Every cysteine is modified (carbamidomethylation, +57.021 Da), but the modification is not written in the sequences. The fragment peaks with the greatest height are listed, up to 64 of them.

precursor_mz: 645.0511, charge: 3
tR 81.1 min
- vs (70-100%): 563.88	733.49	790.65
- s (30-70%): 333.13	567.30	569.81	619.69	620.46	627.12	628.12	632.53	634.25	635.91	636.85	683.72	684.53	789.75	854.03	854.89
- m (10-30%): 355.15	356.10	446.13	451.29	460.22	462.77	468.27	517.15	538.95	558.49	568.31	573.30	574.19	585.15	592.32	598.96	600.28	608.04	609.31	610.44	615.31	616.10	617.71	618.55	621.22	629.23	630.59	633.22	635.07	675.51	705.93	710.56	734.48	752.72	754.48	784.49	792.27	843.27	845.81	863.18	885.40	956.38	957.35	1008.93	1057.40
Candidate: LLQLVQPAFQSILGHLR (99%)
Modified residues: none | Formula: C90H149N25O22 | Precursor error: +0.3 ppm | Precursor neutral mass: 1932.131 Da | Order not shown by the fragments: P7-F9, Q10-R17
Peak assignments: {"b3": 355.15, "b4-NH3": 451.29, "y8^2": 462.77, "b4": 468.27, "b5": 567.30, "b10^2 or y15^3": 569.81, "y11^2": 619.69, "y12^2": 683.72, "y13^2": 733.49, "y14^2": 789.75, "y15^2": 854.03}

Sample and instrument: Proteins were proteolysed with trypsin. The spectra were recorded with CID fragmentation. MS2 resolution: low (0.5 m/z tolerance).